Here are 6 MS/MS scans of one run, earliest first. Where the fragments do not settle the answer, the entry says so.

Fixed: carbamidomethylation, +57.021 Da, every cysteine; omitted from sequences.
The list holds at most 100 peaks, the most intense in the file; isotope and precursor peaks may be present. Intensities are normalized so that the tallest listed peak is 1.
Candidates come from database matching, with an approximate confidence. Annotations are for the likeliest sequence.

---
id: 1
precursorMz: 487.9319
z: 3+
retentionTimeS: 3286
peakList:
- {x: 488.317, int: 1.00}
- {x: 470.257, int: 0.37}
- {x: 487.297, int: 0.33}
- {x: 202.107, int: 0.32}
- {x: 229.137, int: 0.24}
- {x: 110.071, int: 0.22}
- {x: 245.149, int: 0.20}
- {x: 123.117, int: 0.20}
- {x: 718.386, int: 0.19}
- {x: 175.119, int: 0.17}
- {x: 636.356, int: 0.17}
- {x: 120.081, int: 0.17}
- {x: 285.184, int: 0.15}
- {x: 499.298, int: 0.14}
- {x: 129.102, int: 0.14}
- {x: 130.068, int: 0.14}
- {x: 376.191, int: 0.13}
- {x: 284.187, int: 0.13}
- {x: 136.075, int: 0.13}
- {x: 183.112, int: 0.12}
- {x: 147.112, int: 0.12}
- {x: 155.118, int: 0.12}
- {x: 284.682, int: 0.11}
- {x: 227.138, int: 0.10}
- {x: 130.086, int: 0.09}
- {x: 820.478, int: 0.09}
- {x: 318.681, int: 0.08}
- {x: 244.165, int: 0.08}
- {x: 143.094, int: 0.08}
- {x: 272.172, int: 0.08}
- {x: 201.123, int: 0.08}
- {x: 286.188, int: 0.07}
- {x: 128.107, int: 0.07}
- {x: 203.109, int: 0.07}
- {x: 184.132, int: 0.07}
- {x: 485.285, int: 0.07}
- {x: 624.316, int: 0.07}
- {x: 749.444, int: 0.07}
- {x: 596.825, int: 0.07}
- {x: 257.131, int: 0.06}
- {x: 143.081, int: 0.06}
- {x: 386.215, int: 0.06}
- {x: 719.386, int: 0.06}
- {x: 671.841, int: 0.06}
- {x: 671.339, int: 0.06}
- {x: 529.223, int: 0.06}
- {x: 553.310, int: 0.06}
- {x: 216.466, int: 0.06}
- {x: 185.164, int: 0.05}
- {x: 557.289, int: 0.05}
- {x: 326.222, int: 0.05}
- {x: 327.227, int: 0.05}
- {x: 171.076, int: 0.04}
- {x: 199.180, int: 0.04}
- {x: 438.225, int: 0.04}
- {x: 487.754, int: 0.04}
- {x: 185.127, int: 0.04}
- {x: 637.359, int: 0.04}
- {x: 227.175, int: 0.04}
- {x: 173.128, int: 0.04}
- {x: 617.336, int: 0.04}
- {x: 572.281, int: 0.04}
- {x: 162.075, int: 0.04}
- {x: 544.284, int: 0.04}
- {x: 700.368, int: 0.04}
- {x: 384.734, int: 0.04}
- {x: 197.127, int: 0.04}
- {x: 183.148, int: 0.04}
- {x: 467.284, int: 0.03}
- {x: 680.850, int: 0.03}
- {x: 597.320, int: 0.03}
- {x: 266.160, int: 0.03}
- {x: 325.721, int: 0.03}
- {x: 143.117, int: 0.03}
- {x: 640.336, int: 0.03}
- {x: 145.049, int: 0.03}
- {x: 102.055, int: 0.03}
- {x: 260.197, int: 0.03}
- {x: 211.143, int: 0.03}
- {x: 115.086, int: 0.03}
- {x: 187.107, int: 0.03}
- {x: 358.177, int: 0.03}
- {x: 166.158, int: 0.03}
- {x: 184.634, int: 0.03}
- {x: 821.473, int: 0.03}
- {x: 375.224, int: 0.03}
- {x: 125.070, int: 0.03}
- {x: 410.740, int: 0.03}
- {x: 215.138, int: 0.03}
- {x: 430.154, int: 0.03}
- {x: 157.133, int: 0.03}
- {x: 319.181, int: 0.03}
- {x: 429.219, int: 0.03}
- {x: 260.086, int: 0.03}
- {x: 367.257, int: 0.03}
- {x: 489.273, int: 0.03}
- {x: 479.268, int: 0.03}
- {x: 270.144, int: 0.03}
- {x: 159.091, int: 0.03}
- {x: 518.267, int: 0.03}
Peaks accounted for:
* 175.119 = y1
* 272.172 = y2
* 386.215 = y3
* 499.298 = y4
* 636.356 = y5
* 318.681 = y5^2
* 749.444 = y6
* 375.224 = y6^2
* 820.478 = y7
* 410.740 = y7^2
* 467.284 = y8^2
* 553.310 = y10^2
* 596.825 = y11^2
* 640.336 = y12^2
* 183.112 = b2
* 270.144 = b3
* 529.223 = b6
* 155.118 = a2
* 260.086 = internal SGD
* 110.071 = H immonium
* 319.181 = y5^2 isotope
* 637.359 = y5 isotope
Rank 1: [+26.0157]-VGSSGDIALHLNPR (probable)
Modifications: an acetaldehyde adduct on the N-terminus | Mass error: +0.2 ppm | Protein: Galectin-4 (Lgals4, Q8K419)

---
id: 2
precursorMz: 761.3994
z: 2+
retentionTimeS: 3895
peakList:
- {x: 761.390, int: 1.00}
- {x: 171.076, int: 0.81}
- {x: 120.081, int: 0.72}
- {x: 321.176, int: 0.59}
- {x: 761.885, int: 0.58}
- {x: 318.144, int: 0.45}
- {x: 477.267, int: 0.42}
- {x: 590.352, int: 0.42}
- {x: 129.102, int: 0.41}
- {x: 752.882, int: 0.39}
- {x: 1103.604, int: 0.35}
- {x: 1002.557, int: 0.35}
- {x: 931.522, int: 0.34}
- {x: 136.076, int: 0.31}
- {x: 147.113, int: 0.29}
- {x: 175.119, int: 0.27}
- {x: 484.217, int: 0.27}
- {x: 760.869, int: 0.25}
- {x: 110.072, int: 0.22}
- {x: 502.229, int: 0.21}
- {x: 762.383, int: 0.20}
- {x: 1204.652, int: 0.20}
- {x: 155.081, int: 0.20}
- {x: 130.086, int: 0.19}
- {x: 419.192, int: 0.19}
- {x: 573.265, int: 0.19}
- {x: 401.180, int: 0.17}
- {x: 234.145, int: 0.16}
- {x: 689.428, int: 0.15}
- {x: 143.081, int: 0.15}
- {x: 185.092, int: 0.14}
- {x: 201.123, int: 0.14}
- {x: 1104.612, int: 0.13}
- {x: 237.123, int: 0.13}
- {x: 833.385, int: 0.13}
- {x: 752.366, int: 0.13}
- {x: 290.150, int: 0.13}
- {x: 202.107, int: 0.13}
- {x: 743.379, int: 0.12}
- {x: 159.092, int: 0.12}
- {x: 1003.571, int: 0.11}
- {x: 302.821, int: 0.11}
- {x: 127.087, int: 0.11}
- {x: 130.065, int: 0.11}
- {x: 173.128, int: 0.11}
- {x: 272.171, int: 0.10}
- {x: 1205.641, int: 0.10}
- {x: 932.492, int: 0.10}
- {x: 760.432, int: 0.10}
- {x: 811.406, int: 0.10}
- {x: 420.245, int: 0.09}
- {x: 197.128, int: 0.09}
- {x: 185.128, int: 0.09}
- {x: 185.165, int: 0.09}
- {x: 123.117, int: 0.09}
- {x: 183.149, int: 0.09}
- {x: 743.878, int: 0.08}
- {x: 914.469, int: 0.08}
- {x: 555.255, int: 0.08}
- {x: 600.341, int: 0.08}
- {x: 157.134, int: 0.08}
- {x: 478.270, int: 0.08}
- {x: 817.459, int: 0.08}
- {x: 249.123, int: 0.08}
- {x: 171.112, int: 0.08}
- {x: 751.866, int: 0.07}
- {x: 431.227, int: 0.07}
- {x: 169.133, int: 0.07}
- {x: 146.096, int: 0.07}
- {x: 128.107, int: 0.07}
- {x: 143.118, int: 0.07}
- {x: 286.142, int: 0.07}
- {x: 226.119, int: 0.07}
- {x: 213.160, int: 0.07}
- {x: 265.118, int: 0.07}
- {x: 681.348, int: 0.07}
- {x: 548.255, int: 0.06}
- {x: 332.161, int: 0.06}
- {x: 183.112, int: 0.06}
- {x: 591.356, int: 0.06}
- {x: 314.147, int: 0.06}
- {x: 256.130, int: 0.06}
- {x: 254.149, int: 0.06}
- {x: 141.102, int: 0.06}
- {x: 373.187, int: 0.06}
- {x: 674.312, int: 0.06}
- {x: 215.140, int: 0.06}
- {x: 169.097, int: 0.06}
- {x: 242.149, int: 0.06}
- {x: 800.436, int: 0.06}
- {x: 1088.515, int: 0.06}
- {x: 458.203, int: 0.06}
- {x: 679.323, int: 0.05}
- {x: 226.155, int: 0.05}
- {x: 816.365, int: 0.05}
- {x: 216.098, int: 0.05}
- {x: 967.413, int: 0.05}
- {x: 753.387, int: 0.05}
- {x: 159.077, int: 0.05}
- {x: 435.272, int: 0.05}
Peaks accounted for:
* 147.113 = y1
* 234.145 = y2
* 321.176 = y3
* 420.245 = y4
* 477.267 = y5
* 590.352 = y6
* 931.522 = y9
* 1002.557 = y10
* 1103.604 = y11
* 1204.652 = y12
* 171.076 = b2
* 318.144 = b3
* 419.192 = b4
* 833.385 = b8
* 129.102 = y1-H2O
* 130.086 = y1-NH3
* 401.180 = b4-H2O
* 502.229 = b5-H2O
* 573.265 = b6-H2O
* 143.081 = a2
* 290.150 = a3
* 752.882 = prec-NH3^2
* 143.118 = internal LG-CO
* 171.112 = internal LG
* 185.165 = internal VL-CO
* 213.160 = internal VL
* 249.123 = internal FT
* 314.147 = internal ANQ
* 120.081 = F immonium
* 478.270 = y5 isotope
* 591.356 = y6 isotope
* 753.387 = prec-NH3^2 isotope
* 1104.612 = y11 isotope
Rank 1: [+26.0157]-SGFTTANQVLGVSSK (probable)
Modifications: an acetaldehyde adduct on the N-terminus | Mass error: +0.5 ppm | Protein: Microsomal triglyceride transfer protein large subunit (Mttp, O08601)

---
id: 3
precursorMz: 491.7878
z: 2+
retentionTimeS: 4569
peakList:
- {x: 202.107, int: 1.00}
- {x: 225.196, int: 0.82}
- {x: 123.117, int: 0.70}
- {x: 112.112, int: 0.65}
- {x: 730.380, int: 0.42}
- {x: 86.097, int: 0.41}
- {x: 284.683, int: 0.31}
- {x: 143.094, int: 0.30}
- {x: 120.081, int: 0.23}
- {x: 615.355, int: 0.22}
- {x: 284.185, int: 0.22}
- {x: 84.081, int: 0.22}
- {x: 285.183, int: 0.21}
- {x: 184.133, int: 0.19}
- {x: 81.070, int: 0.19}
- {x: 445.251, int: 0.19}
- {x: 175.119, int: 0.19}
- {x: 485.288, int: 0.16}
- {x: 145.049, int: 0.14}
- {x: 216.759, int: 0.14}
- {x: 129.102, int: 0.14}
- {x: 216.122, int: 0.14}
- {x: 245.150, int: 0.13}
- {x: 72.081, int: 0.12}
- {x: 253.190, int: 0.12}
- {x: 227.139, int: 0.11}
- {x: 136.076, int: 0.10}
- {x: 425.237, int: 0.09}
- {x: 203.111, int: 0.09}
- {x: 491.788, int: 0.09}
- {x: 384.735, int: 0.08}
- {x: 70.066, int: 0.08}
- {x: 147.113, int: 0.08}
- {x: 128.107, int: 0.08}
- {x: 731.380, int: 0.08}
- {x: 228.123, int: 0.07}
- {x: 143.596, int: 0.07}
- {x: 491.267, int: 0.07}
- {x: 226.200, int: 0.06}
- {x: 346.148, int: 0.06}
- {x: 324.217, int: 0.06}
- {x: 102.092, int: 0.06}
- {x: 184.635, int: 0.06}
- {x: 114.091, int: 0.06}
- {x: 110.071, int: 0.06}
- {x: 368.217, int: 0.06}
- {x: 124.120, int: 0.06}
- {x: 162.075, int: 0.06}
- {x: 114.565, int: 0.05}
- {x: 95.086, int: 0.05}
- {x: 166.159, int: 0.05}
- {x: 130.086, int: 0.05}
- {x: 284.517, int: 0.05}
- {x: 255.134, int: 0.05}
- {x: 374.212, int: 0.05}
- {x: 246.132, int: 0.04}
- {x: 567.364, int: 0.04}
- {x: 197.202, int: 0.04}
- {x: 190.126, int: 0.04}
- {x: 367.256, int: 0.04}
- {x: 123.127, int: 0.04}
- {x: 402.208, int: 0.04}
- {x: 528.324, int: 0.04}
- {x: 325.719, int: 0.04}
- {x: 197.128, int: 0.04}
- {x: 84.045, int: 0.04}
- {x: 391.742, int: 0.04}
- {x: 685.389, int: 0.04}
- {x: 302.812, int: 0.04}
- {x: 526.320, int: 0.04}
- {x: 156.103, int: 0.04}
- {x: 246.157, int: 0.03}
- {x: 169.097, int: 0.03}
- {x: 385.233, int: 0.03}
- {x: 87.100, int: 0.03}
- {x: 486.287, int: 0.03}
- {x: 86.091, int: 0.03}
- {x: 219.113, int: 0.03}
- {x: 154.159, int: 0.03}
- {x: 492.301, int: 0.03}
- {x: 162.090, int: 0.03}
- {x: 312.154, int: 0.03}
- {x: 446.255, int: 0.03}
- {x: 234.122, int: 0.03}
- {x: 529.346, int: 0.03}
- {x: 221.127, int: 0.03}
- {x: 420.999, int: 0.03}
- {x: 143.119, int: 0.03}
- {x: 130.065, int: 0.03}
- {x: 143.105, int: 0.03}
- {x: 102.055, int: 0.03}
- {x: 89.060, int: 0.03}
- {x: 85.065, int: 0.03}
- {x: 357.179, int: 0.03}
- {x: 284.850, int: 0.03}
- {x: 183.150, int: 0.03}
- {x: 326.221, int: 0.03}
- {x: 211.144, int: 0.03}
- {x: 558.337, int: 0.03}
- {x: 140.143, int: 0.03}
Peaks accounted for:
* 175.119 = y1
* 246.157 = y2
* 374.212 = y3
* 445.251 = y4
* 558.337 = y5
* 615.355 = y6
* 730.380 = y7
* 253.190 = b2
* 368.217 = b3
* 425.237 = b4
* 357.179 = y7-NH3^2
* 112.112 = a1
* 225.196 = a2
* 491.788 = prec^2
* 84.045 = Q-NH3 immonium
* 86.097 = L/I immonium
* 87.100 = L/I immonium isotope
* 226.200 = a2 isotope
* 446.255 = y4 isotope
* 731.380 = y7 isotope
Rank 1: [+26.0157]-LLDGLAQAR (probable)
Modifications: an acetaldehyde adduct on the N-terminus | Mass error: +0.3 ppm | Protein: 1-phosphatidylinositol 4,5-bisphosphate phosphodiesterase beta-3 (Plcb3, P51432)

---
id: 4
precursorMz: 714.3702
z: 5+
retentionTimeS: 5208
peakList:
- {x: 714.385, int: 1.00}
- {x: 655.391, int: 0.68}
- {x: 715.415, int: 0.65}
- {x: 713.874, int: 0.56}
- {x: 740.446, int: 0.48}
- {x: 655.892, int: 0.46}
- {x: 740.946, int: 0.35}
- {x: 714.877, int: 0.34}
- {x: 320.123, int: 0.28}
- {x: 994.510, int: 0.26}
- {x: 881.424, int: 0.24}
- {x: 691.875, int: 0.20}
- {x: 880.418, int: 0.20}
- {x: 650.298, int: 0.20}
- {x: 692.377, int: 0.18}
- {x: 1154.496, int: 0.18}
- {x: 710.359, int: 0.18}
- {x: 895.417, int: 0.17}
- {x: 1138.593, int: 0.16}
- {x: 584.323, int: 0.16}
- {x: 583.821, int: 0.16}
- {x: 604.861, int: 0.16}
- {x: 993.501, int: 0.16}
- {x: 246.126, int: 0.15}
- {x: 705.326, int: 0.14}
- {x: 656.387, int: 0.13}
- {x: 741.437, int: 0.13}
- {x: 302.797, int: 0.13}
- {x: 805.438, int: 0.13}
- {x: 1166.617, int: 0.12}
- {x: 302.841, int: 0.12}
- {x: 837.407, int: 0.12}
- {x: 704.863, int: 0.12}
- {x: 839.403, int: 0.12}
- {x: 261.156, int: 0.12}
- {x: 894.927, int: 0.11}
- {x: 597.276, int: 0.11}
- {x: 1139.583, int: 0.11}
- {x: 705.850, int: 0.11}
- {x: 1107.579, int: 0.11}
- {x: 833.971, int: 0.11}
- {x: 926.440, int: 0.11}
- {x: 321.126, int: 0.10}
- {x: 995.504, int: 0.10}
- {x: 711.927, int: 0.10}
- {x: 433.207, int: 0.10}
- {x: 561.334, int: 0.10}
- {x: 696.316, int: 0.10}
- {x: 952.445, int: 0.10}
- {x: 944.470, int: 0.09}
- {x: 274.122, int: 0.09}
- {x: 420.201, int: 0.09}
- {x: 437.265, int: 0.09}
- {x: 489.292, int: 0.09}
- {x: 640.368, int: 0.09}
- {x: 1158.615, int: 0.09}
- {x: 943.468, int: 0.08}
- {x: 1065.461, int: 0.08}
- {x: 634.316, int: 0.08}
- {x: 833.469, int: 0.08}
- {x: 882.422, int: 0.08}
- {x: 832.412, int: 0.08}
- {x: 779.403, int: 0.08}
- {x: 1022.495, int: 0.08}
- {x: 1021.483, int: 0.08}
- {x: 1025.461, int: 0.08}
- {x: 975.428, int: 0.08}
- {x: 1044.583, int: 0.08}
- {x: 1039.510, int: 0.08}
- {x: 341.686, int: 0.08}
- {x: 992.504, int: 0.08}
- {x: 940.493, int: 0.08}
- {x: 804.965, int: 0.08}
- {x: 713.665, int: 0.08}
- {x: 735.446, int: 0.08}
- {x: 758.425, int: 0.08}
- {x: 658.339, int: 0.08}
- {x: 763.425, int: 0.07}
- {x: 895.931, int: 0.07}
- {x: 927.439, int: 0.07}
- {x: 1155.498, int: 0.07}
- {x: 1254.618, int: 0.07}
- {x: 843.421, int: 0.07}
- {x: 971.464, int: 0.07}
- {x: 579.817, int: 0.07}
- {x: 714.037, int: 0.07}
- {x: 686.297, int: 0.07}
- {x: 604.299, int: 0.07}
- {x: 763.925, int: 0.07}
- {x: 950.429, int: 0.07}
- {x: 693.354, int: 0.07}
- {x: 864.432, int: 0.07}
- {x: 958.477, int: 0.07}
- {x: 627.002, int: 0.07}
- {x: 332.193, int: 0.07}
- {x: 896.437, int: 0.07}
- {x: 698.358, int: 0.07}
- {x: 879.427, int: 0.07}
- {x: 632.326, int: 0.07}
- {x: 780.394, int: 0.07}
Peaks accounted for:
* 261.156 = y2
* 332.193 = y3
* 604.861 = y10^2
* 655.391 = y11^2
* 437.265 = y11^3
* 711.927 = y12^2
* 740.446 = y13^2
* 804.965 = y14^2
* 833.469 = y15^2
* 597.276 = b5
* 710.359 = b6
* 839.403 = b7
* 420.201 = b7^2
* 926.440 = b8
* 1039.510 = b9
* 1138.593 = b10
* 698.358 = b12^2
* 837.407 = b14^2
* 894.927 = b15^2
* 958.477 = b25^3
* 1022.495 = b9-NH3
* 971.464 = b17-H2O^2
* 655.892 = y11^2 isotope
* 740.946 = y13^2 isotope
* 833.971 = y15^2 isotope
* 927.439 = b8 isotope
Rank 1: [+26.0157]-FAHTNIESLVKEYDDNGEGITIFRPLHLANK (likely)

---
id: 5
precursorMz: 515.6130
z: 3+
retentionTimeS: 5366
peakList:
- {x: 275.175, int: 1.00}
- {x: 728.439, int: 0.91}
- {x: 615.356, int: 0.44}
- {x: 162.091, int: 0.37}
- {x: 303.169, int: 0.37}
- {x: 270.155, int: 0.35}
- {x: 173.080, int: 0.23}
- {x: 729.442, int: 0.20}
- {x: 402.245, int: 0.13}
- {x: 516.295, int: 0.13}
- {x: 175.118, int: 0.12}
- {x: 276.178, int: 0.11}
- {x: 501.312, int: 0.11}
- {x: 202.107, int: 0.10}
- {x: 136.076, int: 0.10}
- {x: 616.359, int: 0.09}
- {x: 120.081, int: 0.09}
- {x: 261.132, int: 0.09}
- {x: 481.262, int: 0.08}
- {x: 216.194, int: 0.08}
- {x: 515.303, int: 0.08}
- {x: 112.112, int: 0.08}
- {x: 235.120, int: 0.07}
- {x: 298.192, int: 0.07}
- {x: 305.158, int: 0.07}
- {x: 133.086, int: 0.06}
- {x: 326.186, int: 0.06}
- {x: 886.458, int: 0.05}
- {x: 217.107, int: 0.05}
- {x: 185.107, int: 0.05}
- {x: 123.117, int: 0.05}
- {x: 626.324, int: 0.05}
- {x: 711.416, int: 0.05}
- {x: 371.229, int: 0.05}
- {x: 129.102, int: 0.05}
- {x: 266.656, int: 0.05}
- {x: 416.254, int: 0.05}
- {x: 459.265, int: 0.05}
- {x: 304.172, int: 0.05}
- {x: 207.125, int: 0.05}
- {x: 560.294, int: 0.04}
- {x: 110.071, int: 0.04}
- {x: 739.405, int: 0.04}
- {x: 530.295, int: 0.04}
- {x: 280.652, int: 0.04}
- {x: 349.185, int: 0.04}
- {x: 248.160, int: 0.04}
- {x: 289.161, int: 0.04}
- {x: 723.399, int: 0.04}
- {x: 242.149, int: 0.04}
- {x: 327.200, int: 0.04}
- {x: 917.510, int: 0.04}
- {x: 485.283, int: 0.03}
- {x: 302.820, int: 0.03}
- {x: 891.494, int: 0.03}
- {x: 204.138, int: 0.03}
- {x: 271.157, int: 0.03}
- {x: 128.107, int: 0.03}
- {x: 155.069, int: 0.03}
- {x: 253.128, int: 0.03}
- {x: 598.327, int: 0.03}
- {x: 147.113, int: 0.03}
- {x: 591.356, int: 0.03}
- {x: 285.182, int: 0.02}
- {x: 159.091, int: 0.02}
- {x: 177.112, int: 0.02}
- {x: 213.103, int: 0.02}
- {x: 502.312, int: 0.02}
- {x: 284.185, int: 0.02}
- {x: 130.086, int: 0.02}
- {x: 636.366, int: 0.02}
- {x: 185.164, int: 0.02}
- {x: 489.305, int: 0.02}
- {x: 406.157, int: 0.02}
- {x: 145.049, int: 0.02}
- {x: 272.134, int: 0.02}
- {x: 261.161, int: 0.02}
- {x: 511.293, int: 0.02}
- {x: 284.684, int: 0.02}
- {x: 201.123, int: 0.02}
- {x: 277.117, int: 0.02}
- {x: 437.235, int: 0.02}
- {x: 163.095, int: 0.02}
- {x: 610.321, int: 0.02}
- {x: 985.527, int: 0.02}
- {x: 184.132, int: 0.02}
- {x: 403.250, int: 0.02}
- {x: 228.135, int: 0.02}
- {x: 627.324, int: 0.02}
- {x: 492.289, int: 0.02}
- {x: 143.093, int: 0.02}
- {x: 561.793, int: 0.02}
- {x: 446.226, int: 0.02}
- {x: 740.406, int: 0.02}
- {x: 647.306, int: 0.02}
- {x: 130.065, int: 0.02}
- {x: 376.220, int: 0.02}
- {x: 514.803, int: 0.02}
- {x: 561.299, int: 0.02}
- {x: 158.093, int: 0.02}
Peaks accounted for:
* 147.113 = y1
* 248.160 = y2
* 376.220 = y3
* 489.305 = y4
* 636.366 = y5
* 723.399 = y6
* 886.458 = y7
* 985.527 = y8
* 561.793 = y9^2
* 610.321 = y10^2
* 326.186 = b2
* 560.294 = b4
* 280.652 = b4^2
* 129.102 = y1-H2O
* 130.086 = y1-NH3
* 446.226 = b7-H2O^2
* 112.112 = a1
* 298.192 = a2
* 110.071 = H immonium
* 120.081 = F immonium
* 136.076 = Y immonium
* 159.091 = W immonium
* 561.299 = b4 isotope
Rank 1: [+26.0157]-IWPHVYSFLQTK (possible)

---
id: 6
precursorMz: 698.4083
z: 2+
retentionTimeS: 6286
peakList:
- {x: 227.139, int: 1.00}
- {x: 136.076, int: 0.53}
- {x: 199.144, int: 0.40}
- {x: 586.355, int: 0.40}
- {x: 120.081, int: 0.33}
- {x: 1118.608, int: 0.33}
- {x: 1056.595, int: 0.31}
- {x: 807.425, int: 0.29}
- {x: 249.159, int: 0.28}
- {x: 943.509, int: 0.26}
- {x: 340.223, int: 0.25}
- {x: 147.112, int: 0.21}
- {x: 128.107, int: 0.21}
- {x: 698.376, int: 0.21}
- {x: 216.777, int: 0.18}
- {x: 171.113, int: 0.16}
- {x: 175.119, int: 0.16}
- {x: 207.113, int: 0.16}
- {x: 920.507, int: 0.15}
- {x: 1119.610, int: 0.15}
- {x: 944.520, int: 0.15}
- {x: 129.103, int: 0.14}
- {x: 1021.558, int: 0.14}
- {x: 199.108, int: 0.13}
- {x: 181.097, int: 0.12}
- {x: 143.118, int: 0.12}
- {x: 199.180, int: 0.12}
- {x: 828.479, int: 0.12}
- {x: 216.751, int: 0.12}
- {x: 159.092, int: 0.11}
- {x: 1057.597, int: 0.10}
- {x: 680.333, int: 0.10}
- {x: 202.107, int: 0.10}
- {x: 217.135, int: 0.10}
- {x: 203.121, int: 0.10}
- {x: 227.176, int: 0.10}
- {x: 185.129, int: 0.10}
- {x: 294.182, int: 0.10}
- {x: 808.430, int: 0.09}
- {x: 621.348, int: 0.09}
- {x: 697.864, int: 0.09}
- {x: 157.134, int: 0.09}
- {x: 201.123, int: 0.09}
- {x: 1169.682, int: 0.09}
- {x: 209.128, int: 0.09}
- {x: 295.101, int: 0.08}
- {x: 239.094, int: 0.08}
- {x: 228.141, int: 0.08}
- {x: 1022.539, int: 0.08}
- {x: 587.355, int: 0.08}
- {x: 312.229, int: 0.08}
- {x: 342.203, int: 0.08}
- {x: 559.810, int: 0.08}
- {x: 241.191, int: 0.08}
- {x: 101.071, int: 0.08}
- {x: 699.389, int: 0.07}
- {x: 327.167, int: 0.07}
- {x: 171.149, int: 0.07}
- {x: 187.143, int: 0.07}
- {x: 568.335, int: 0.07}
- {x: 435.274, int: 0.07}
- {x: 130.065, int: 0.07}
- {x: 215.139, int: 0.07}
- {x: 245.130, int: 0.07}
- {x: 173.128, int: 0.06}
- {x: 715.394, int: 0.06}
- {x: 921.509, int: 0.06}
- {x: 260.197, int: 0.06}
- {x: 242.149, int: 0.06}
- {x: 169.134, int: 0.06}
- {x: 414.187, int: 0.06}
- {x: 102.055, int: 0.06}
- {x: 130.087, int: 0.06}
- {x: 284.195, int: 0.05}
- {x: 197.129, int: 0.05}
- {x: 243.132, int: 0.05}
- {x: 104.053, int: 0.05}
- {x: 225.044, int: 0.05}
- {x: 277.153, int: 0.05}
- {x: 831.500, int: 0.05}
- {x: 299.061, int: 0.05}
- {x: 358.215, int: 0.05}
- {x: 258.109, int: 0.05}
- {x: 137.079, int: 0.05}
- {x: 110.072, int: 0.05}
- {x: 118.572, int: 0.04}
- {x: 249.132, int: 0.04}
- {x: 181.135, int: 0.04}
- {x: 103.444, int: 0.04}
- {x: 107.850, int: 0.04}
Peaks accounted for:
* 147.112 = y1
* 260.197 = y2
* 586.355 = y5
* 715.394 = y6
* 828.479 = y7
* 943.509 = y8
* 1056.595 = y9
* 1169.682 = y10
* 227.139 = b2
* 340.223 = b3
* 568.335 = b5
* 129.103 = y1-H2O
* 130.087 = y1-NH3
* 209.128 = b2-H2O
* 1118.608 = b10-H2O
* 128.107 = a1
* 199.144 = a2
* 312.229 = a3
* 327.167 = internal PQT
* 342.203 = internal ILD
* 101.071 = Q immonium
* 102.055 = E immonium
* 228.141 = b2 isotope
* 587.355 = y5 isotope
* 944.520 = y8 isotope
* 1057.597 = y9 isotope
* 1119.610 = b10-H2O isotope
Rank 1: [+42.0106]-IAILDIEPQTLK (likely)

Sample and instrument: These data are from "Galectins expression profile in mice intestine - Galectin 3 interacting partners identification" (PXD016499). organism=Mus musculus. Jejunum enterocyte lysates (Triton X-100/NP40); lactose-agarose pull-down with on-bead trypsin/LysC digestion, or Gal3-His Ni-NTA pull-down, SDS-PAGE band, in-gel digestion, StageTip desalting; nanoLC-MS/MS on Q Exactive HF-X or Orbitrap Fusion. Experimental condition: strain: C57BL/6; material: jejunum enterocytes. The protease here was trypsin. These are HCD spectra.